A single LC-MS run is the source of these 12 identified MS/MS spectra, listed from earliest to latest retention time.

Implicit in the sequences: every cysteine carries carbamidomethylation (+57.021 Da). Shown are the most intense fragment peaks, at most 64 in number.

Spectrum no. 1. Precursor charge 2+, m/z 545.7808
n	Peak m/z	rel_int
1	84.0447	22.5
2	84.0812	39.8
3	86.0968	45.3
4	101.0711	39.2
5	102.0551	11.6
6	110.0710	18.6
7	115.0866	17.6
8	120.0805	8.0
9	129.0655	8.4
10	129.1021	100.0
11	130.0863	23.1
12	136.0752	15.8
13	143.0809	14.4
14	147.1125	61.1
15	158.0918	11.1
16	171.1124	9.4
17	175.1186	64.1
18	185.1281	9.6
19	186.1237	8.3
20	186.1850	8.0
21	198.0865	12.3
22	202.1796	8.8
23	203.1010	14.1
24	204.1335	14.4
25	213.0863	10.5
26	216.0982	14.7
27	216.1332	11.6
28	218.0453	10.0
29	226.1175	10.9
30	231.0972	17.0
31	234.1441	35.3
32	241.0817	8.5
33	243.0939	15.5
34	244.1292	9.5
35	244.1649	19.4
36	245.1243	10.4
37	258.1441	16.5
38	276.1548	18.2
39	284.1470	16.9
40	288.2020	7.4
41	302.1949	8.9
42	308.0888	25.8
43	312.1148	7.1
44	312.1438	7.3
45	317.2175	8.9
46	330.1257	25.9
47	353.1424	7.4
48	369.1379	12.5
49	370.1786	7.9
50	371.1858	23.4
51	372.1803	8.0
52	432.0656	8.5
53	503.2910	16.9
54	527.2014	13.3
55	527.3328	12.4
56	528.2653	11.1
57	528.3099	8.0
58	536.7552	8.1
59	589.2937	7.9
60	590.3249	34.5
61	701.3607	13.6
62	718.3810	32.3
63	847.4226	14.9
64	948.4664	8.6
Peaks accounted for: y1 +R (175.1186), y2 +I (288.2020), y5 +GTG (503.2910), y6 +S (590.3249), y7 +Q (718.3810), y8 +E (847.4226), y9 +T (948.4664), b2 +AA (143.0809), b3 +T (244.1292), y1-NH3 (158.0918), y7-NH3 (701.3607), b3-H2O (226.1175), a2 (115.0866), a3 (216.1332), internal-GTG-H2O (198.0865), internal-GTG (216.0982), immonium E-H2O (84.0447), immonium L/I (86.0968), immonium Q (101.0711), immonium E (102.0551)
Possible peptides: {"AATEQSGTGIR": "99%"}

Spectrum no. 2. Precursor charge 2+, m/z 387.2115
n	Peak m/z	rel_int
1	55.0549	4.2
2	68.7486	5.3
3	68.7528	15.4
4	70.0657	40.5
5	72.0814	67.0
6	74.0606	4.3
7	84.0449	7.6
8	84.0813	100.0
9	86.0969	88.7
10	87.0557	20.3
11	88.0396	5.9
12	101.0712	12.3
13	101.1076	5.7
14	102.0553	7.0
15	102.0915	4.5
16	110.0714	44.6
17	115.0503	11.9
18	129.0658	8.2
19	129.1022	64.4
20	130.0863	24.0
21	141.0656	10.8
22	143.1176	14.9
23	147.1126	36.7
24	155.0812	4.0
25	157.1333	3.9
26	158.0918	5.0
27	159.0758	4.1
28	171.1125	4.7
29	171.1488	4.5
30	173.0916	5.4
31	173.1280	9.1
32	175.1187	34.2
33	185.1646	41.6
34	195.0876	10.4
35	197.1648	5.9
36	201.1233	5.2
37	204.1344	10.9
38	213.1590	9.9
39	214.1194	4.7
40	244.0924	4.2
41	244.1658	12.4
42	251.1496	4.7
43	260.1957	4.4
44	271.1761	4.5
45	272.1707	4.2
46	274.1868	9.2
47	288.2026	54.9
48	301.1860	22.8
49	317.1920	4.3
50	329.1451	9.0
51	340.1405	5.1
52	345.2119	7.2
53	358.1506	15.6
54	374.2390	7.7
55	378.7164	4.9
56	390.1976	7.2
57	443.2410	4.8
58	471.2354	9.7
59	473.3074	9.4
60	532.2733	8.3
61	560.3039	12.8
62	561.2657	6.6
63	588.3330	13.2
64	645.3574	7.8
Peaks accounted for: y1 +K (147.1126), y2 +I (260.1957), y3 +N (374.2390), y4 +V (473.3074), y5 +D (588.3330), b2 +GG (115.0503), y1-H2O (129.1022), y1-NH3 (130.0863), a2 (87.0557), a3 (158.0918), internal-GAD (244.0924), internal-DVN (329.1451), immonium V (72.0814), immonium K-NH3 (84.0813), immonium L/I (86.0969), immonium D (88.0396), immonium K (101.1076)
Possible peptides: {"GGADVNIK": "99%"}

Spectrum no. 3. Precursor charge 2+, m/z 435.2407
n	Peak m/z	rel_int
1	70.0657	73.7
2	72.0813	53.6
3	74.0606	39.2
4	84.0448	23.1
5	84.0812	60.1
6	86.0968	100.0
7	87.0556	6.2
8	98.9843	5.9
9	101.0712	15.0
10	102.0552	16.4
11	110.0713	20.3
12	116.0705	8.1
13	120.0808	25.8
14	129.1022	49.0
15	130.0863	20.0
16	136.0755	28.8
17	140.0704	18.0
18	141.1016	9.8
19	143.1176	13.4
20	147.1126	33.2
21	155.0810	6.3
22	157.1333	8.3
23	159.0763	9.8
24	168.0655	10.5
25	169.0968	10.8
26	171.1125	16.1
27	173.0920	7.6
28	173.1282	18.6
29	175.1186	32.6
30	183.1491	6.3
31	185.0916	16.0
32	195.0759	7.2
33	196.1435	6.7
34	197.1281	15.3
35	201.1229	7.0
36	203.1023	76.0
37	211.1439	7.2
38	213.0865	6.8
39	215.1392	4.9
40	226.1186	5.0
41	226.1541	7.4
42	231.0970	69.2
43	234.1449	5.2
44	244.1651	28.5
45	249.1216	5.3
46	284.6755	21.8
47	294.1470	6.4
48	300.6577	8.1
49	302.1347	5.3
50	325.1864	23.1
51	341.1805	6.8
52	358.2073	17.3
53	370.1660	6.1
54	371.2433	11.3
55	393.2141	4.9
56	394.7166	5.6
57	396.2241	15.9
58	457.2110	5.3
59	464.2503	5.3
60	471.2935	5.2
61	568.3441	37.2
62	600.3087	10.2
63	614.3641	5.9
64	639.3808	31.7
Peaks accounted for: y1 +K (147.1126), y2 +P (244.1651), y6 (639.3808), b2 +ET (231.0970), y1-H2O (129.1022), y1-NH3 (130.0863), y2-H2O (226.1541), b2-H2O (213.0865), a1 (102.0552), a2 (203.1023), internal-PLQG (396.2241), immonium P (70.0657), immonium T (74.0606), immonium E-H2O (84.0448), immonium K-NH3 (84.0812), immonium L/I (86.0968), immonium Q (101.0712)
Possible peptides: {"ETPLQGPK": "90%"}

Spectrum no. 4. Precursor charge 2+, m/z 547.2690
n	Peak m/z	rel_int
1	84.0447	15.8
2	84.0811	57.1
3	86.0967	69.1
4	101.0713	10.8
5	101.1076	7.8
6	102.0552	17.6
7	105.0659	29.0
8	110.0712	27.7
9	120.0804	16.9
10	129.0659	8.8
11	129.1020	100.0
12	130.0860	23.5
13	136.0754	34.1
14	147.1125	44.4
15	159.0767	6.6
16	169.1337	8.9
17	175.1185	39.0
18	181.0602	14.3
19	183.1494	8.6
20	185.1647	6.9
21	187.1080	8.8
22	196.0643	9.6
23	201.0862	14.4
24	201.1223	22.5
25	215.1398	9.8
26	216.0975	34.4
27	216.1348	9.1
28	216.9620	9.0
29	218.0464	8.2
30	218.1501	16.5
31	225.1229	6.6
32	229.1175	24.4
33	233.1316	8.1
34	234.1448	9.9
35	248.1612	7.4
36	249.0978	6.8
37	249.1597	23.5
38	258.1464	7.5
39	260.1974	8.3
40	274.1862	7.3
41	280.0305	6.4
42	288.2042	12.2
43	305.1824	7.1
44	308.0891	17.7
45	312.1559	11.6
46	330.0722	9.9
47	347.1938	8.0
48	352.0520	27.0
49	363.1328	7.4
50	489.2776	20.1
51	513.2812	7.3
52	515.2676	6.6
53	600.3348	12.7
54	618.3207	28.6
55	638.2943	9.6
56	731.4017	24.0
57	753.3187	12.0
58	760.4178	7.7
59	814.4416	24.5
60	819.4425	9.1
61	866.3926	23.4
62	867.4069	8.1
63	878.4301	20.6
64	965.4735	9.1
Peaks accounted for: y1 +R (175.1185), y4 +SVQ (489.2776), y5 +E (618.3207), y6 +L (731.4017), y7 +M(+15.99) (878.4301), b2 +SQ (216.0975), b3 +M(+15.99) (363.1328), y7-CH4SO (814.4416), prec-CH4SO^2 (515.2676), immonium E-H2O (84.0447), immonium L/I (86.0967), immonium Q (101.0713), immonium E (102.0552)
Possible peptides: {"SQM(+15.99)LESVQR": "99%"}

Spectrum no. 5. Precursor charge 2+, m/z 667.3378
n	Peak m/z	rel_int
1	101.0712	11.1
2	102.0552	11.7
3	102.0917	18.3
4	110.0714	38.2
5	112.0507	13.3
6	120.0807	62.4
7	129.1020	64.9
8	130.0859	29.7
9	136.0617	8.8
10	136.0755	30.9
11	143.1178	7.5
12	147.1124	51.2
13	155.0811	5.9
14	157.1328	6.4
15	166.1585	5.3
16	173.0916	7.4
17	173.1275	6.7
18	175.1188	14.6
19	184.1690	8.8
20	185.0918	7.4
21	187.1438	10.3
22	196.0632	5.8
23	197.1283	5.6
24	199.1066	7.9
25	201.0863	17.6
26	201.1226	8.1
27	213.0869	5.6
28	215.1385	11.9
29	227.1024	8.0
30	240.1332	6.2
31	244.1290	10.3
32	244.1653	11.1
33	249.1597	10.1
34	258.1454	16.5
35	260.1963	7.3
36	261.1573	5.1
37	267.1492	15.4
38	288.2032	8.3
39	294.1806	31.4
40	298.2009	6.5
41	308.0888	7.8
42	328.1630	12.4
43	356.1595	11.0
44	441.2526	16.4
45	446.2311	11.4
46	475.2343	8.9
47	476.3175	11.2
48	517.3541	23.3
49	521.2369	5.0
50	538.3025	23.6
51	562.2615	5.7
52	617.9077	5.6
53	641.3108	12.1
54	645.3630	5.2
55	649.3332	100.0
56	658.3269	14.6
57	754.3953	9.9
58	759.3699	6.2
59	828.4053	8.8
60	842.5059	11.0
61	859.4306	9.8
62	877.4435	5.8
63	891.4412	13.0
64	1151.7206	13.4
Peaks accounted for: y1 +K (147.1124), y5 (641.3108), y6 +L (754.3953), y7^2 +H (446.2311), b2 +EA (201.0863), y1-H2O (129.1020), y1-NH3 (130.0859), y2-H2O (258.1454), b5-H2O (562.2615), b8-H2O (877.4435), a1 (102.0552), a2 (173.0916), prec-H2O^2 (658.3269), immonium H (110.0714), immonium Y (136.0755)
Possible peptides: {"EALEHLTTYEK": "99%"}

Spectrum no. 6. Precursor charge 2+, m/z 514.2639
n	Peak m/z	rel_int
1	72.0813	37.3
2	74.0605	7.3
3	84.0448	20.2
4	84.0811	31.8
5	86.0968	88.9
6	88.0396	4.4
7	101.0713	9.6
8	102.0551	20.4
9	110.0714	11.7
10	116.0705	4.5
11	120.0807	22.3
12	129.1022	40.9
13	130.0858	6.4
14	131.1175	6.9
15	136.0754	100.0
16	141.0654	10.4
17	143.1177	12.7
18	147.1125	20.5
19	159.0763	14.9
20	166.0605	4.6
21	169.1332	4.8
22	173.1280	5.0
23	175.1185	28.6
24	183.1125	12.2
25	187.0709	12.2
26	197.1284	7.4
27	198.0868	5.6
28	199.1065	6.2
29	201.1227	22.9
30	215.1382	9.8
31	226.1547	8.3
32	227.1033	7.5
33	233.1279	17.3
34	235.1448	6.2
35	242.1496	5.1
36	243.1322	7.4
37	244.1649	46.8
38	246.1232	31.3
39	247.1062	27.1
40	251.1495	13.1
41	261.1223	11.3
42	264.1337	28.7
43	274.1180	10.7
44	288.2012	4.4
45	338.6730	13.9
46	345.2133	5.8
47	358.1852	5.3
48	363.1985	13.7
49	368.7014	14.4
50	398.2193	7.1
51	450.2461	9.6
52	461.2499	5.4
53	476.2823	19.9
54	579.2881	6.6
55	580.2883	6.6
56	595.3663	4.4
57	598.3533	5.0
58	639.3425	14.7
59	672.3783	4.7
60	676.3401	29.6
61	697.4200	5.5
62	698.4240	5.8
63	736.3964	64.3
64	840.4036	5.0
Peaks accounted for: y1 +R (175.1185), y3 +ST (363.1985), y4 +I (476.2823), y5 +Y (639.3425), y6 +P (736.3964), y6^2 (368.7014), b2-H2O (274.1180), a1 (101.0713), a2 (264.1337), immonium T (74.0605), immonium Q-NH3 (84.0448), immonium L/I (86.0968), immonium Y (136.0754)
Possible peptides: {"QYPYISTR": "99%"}

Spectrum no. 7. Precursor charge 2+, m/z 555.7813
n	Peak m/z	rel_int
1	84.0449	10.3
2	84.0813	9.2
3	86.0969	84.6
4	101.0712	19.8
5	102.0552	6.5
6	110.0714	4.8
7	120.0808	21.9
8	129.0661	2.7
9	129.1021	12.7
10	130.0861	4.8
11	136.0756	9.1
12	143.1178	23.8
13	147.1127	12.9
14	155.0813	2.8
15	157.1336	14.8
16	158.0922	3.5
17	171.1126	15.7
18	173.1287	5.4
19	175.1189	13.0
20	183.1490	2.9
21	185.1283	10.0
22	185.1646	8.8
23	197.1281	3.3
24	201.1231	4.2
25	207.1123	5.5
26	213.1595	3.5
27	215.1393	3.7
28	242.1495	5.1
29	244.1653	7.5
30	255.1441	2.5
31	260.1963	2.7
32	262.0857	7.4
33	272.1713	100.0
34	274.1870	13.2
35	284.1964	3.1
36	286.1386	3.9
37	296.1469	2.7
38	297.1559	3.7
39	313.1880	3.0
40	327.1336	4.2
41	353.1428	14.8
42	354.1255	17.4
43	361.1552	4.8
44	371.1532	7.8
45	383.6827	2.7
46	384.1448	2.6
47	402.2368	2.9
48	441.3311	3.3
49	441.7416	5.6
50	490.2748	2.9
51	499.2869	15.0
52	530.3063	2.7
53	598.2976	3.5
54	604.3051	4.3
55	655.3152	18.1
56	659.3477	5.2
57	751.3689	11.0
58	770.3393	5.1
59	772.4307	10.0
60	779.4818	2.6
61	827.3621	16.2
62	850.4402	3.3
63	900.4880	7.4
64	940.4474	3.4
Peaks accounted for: y1 +R (175.1189), y2 +P (272.1713), y5 +PND (598.2976), y6 +G (655.3152), y7 +D (770.3393), y8 +G (827.3621), y9 +L (940.4474), b2 +GL (171.1126), b3 +L (284.1964), y1-NH3 (158.0922), y2-NH3 (255.1441), a2 (143.1178), internal-GP (155.0813), internal-LGD (286.1386), immonium L/I (86.0969)
Possible peptides: {"GLLGDGPNDPR": "99%"}

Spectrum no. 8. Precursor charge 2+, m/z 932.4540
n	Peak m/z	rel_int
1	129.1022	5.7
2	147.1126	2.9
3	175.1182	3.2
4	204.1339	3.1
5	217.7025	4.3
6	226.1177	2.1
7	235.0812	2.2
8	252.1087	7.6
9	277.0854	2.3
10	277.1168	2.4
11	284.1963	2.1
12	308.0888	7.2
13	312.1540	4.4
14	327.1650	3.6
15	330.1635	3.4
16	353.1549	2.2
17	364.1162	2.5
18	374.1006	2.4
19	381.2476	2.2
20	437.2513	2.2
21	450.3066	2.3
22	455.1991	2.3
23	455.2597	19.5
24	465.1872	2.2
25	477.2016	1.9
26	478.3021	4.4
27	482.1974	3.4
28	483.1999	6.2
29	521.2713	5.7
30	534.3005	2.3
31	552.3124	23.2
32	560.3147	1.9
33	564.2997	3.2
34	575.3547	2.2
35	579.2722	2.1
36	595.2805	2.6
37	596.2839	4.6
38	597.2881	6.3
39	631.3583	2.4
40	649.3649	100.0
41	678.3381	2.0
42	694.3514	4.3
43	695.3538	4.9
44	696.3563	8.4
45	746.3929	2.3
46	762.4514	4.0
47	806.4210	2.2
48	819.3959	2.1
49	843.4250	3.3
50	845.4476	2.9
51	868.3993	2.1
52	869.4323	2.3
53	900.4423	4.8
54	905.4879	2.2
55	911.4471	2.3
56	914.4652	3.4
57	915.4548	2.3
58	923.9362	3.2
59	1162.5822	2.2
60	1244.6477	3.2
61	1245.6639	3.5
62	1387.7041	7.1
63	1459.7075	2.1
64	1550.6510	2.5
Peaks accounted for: y1 +K (147.1126), y2 +G (204.1339), y6 (564.2997), y8 +EI (806.4210), y9 +V (905.4879), y11 +QE (1162.5822), y13 +PQ (1387.7041), y13^2 (694.3514), b3 +ISE (330.1635), b4 +M(+15.99) (477.2016), y1-H2O (129.1022), b3-H2O (312.1540), prec-NH3^2 (923.9362)
Possible peptides: {"ISEM(+15.99)PQQEVEISTTAGK": "90%"}

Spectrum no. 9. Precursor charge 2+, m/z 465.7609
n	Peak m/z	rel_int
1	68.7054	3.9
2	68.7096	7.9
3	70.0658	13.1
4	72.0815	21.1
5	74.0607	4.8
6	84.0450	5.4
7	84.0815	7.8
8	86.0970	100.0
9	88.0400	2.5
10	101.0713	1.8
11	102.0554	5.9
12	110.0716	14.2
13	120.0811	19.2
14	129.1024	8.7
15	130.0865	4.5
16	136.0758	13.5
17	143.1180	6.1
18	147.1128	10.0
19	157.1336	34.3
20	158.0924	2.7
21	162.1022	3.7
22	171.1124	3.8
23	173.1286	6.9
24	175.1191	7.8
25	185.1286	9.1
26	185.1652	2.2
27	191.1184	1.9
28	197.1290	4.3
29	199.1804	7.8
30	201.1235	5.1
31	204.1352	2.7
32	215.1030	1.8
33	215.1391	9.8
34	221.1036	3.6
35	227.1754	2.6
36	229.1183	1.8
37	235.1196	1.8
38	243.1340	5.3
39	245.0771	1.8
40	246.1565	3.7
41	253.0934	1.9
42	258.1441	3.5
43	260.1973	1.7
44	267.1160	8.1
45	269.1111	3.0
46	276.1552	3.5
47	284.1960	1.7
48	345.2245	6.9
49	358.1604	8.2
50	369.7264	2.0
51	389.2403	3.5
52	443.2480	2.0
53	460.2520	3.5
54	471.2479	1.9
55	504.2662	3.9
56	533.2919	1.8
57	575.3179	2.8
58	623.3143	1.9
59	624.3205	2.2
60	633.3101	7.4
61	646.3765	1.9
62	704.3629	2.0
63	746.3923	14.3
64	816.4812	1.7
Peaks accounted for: y1 +K (147.1128), y2 +E (276.1552), y3 +L (389.2403), y4 +D (504.2662), y5 +E (633.3101), y6 +L (746.3923), b2 +AL (185.1286), y1-H2O (129.1024), y1-NH3 (130.0865), y2-H2O (258.1441), a2 (157.1336), internal-LL-CO (199.1804), internal-DL-CO (201.1235), internal-LE-CO (215.1391), internal-LL (227.1754), internal-DL (229.1183), internal-LE (243.1340), internal-ED (245.0771), internal-LED (358.1604), internal-LLED (471.2479), immonium E-H2O (84.0450), immonium K-NH3 (84.0815), immonium L/I (86.0970), immonium D (88.0400), immonium E (102.0554)
Possible peptides: {"ALLEDLEK": "99%"}

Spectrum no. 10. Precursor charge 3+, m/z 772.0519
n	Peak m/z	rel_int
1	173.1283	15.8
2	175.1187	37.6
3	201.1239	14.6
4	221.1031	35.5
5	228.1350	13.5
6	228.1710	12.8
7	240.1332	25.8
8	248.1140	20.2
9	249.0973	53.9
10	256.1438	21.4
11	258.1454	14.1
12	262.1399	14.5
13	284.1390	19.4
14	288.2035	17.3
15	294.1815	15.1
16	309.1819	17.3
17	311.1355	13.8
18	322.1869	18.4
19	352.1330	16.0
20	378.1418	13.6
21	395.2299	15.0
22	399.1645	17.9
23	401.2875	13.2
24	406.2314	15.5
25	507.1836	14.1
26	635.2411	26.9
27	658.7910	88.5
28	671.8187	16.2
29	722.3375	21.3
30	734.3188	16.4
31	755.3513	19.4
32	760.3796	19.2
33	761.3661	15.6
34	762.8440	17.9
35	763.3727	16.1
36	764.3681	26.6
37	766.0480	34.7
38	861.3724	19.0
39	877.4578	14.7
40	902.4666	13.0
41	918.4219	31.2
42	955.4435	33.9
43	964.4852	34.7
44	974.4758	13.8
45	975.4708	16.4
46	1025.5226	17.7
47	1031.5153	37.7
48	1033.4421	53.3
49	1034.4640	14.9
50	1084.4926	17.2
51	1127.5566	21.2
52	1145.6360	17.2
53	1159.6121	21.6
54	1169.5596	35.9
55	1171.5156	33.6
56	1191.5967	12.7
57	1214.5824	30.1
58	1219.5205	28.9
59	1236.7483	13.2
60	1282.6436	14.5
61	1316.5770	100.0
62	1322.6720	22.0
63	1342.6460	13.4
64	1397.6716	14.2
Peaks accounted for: y2 +FK (294.1815), y3 +T (395.2299), y7 (902.4666), y8 +E (1031.5153), y9 +K (1159.6121), y10 +Y (1322.6720), b2-H2O (248.1140), b2-NH3 (249.0973), b3-NH3 (378.1418), b4-NH3 (507.1836), b5-NH3 (635.2411), b8-H2O (974.4758), prec-H2O^3 (766.0480), b8-H2O isotope (975.4708)
Possible peptides: {"QHEEQVQIYKEELQHTFK": "90%"}
Apparently also in the isolation window: VKPWDYSFDTASK, 2+, precursor 772.38. Ions: b2 (228.1710), y4 (406.2314), y8 (918.4219), y9 (1033.4421), y10 (1219.5205), y11 (1316.5770)

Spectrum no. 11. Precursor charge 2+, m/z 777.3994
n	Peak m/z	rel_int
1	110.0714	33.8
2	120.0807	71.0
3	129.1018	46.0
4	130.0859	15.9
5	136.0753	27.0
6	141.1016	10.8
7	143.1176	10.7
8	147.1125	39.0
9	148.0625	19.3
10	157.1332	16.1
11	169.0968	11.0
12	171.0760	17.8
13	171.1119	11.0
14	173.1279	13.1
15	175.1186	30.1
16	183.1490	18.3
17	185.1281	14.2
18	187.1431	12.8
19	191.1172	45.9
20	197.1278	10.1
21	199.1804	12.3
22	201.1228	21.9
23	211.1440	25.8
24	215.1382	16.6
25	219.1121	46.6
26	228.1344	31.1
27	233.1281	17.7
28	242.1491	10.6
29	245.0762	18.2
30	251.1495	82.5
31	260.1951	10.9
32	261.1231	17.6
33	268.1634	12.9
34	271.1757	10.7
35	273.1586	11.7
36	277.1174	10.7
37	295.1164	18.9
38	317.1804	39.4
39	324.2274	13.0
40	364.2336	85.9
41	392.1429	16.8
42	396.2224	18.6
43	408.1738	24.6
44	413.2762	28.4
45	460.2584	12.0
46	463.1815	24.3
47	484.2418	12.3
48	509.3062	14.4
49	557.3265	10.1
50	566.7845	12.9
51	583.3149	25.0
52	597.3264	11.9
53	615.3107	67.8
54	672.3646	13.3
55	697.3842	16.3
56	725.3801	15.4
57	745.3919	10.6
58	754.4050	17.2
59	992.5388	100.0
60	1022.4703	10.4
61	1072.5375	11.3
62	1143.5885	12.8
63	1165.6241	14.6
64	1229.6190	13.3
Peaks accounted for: y1 +K (147.1125), y4 +YSS (484.2418), y5 +I (597.3264), y6 +Q (725.3801), y9 +PAV (992.5388), b2 +AF (219.1121), b4 +ED (463.1815), y1-H2O (129.1018), y1-NH3 (130.0859), a2 (191.1172), internal-VPA (268.1634), internal-FED (392.1429), internal-PAVQ (396.2224), internal-PAVQI (509.3062), immonium F (120.0807), immonium Y (136.0753)
Possible peptides: {"AFEDVPAVQIYSSK": "99%"}

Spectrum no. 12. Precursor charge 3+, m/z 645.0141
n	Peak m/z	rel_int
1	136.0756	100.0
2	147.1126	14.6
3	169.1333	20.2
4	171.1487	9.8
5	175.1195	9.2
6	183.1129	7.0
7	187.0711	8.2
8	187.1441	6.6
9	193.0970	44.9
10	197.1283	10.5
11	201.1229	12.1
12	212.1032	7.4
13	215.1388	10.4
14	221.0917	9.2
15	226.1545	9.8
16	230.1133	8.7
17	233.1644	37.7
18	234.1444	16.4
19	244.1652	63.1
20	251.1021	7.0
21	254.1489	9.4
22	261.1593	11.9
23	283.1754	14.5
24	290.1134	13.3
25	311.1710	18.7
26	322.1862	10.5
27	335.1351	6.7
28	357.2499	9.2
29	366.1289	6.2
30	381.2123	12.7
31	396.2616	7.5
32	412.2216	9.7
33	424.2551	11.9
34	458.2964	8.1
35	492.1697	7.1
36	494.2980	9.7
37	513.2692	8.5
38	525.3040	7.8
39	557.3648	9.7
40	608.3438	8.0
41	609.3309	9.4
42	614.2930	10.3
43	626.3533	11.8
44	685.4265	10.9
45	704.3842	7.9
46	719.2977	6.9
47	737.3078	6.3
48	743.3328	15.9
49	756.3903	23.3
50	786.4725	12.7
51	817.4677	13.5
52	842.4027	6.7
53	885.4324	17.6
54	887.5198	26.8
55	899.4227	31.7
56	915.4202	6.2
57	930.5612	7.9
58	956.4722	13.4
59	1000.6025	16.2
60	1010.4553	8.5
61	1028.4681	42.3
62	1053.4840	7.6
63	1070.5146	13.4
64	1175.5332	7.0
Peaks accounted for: y1 +K (147.1126), y2 +P (244.1652), y3 +I (357.2499), y4 +T (458.2964), y5 +V (557.3648), y6 +Q (685.4265), y7 +T (786.4725), y8 +T (887.5198), y9 +I (1000.6025), b8 (737.3078), y2-H2O (226.1545), b3-H2O (290.1134), b5-H2O (492.1697), b8-H2O (719.2977), b10-H2O (915.4202), internal-GGP (212.1032), internal-GPV (254.1489), internal-GGPV (311.1710), internal-YSD (366.1289), immonium Y (136.0756)
Possible peptides: {"GSYSDIGGPVITTQVTIPK": "99%"}
Apparently also in the isolation window: GYNAEFDLFSK, 2+, precursor 645.80. Ions: b2 (221.0917), y2 (234.1444), b3 (335.1351), y3 (381.2123), y4 (494.2980), y6 (756.3903), y7 (885.4324), y8 (956.4722), y9 (1070.5146)

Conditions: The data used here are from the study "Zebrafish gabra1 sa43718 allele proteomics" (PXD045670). The biological material was derived from Danio rerio. Recorded for this sample: material: whole brain homogenate. Digestion: trypsin. The mass spectrometer used for acquisition was Q Exactive.